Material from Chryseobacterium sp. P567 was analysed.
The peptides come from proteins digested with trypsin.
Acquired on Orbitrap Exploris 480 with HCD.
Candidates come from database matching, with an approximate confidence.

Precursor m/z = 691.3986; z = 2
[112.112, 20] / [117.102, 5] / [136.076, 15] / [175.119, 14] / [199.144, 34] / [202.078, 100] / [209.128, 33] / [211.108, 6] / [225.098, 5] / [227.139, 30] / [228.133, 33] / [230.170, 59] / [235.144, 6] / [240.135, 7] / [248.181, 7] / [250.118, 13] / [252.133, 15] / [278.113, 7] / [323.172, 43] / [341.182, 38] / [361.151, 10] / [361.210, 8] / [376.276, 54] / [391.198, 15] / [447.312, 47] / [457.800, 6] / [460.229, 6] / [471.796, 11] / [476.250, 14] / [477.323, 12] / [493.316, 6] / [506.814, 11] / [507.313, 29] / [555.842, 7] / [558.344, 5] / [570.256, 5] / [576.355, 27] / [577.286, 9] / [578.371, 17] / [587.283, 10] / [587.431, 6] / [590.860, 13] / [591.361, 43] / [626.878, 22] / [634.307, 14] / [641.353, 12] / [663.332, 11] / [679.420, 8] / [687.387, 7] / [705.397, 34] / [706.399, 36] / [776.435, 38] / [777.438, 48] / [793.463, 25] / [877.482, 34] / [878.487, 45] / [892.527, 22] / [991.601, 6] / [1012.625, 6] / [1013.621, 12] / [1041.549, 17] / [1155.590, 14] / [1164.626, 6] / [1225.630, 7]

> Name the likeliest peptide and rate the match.
VQYVVNTTTK(tmt)
Est. probability: 99%
Close rivals: -

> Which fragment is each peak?
136.076 imm Y, 211.108 b_2-NH3, 228.133 b_2, 230.170 intact tag, 376.276 y_1, 391.198 b_3, 477.323 y_2, 578.371 y_3, 679.420 y_4, 776.435 y_5-NH3, 793.463 y_5, 892.527 y_6, 991.601 y_7

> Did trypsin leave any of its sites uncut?
None were missed.

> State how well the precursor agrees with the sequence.
Error in ppm: +0.8 (calculated m/z 691.3981).

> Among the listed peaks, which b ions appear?
b2 and b3.